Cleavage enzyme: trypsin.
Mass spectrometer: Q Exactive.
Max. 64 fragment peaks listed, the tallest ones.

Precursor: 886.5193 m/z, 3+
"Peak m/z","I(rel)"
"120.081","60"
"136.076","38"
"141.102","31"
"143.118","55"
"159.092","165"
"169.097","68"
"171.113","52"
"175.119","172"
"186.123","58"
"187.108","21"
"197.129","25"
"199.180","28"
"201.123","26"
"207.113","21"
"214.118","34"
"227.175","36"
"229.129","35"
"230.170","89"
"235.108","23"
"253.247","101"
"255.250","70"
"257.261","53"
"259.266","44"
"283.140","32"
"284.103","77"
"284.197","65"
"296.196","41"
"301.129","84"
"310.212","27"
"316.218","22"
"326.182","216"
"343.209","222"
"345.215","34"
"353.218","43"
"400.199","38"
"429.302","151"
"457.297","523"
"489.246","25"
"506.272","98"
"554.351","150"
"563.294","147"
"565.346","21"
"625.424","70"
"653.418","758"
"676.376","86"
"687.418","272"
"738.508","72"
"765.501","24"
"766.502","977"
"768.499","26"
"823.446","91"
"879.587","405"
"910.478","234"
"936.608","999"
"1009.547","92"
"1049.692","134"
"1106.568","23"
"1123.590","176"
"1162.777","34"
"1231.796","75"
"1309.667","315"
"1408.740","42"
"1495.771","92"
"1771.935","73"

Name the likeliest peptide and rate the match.
#1 (+229.16)-NIPVLLGLLSVWNVSFLGYPAR: 99%

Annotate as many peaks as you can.
- 175.119: y1
- 343.209: y3
- 506.272: y4
- 563.294: y5
- 676.376: y6
- 823.446: y7
- 910.478: y8
- 1009.547: y9
- 1123.590: y10
- 1309.667: y11
- 1408.740: y12
- 1495.771: y13
- 457.297: b2
- 554.351: b3
- 653.418: b4
- 766.502: b5
- 879.587: b6
- 936.608: b7
- 1049.692: b8
- 1162.777: b9
- 229.129: y2-NH3
- 326.182: y3-NH3
- 489.246: y4-NH3
- 1106.568: y10-NH3
- 1231.796: b10-H2O
- 316.218: a1
- 429.302: a2
- 625.424: a4
- 738.508: a5
- 141.102: int(PA-CO)
- 143.118: int(LG-CO)
- 169.097: int(PA)
- 171.113: int(LG)
- 186.123: int(NV-CO)
- 187.108: int(SV)
- 197.129: int(PV)
- 199.180: int(LL-CO)
- 201.123: int(LS)
- 207.113: int(SF-CO)
- 214.118: int(NV)
- 227.175: int(LL)
- 235.108: int(SF)
- 284.197: int(LLG)
- 301.129: int(WN)
- 310.212: int(IPV)
- 400.199: int(VWN)
- 120.081: Imm-F
- 136.076: Imm-Y
- 159.092: Imm-W
- 230.170: tag ion

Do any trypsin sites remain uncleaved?
It has none.